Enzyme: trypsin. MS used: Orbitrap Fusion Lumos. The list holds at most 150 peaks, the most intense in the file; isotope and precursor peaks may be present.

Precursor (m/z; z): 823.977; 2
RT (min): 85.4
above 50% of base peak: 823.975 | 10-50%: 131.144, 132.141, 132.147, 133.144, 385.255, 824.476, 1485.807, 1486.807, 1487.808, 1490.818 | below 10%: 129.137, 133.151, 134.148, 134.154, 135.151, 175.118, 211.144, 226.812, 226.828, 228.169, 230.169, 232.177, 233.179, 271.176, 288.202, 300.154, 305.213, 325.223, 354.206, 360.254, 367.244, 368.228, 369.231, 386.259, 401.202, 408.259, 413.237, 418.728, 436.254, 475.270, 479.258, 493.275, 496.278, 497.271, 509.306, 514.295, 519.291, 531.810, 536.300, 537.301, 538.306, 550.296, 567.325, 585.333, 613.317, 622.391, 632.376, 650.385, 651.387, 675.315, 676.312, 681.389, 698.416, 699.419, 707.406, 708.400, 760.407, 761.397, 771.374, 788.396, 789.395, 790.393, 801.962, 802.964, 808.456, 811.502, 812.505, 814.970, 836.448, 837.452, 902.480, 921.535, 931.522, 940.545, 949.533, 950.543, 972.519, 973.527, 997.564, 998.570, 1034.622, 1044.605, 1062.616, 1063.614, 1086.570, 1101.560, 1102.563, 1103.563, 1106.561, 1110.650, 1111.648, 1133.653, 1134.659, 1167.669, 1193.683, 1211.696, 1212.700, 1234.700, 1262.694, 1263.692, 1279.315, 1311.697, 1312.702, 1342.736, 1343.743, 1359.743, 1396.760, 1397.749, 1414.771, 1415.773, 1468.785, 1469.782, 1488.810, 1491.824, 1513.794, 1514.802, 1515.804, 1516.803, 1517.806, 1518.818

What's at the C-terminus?
Arginine, symbol R.

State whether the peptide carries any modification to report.
Yes, it carries a TMTpro tag on the N-terminus.

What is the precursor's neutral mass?
By the relation M = (m/z − 1.00728) × 2, M is 1645.939 Da.

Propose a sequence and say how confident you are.
[TMTpro]-MTIGEIIAEPLR, secure

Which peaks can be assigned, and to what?
129.137	reporter
131.144	reporter
132.141	reporter
132.147	reporter
133.144	reporter
133.151	reporter
134.148	reporter
134.154	reporter
135.151	reporter
175.118	y1
211.144	PL internal
271.176	y2-NH3
288.202	y2
300.154	IGE internal
305.213	cleaved tag
367.244	y3-H2O
368.228	y3-NH3
369.231	y3-NH3 M+1
385.255	y3
386.259	y3 M+1
401.202	TIGE internal
408.259	a1
413.237	IGEI internal
436.254	b1
497.271	y4-NH3
509.306	a2
514.295	y4
519.291	b2-H2O
537.301	b2
538.306	b2 M+1
567.325	y5-H2O
585.333	y5
622.391	a3
632.376	b3-H2O
650.385	b3
651.387	b3 M+1
681.389	y6-NH3
698.416	y6
699.419	y6 M+1
707.406	b4
808.456	a5
811.502	y7
812.505	y7 M+1
814.970	parent-H2O(2+)
823.975	parent(2+)
824.476	parent(2+) M+1
836.448	b5
837.452	b5 M+1
921.535	a6
931.522	b6-H2O
940.545	y8
949.533	b6
950.543	b6 M+1
997.564	y9
998.570	y9 M+1
1034.622	a7
1044.605	b7-H2O
1062.616	b7
1063.614	b7 M+1
1110.650	y10
1111.648	y10 M+1
1133.653	b8
1134.659	b8 M+1
1193.683	y11-H2O
1211.696	y11
1212.700	y11 M+1
1234.700	a9
1262.694	b9
1263.692	b9 M+1
1359.743	b10

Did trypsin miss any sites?
Missed sites: 0.

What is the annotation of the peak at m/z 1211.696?
What appears at m/z 1211.696 is y11, namely the last 11 residues (TIGEIIAEPLR), charge 1+.